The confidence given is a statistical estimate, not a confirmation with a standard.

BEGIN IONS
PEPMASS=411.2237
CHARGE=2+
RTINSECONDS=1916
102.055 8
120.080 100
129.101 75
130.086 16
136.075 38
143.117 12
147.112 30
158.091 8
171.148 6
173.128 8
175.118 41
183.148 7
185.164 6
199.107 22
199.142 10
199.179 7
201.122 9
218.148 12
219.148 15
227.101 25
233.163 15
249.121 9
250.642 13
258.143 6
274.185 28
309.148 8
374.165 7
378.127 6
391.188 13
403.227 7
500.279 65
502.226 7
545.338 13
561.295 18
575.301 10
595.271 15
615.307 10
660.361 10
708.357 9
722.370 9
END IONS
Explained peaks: y1 at 147.112, y3 at 391.188, y5 at 575.301, y6 at 722.370, y1-18 at 129.101, y1-17 at 130.086, y2-18 at 258.143, a2 at 219.148, Imm-F at 120.080
Putative peptide: VFALDQ(deam)K [75%]
Measured neutral mass: 820.433 Da

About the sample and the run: The origin of the sample is Homo sapiens. Cleaved with trypsin. Spectra from Q Exactive HF.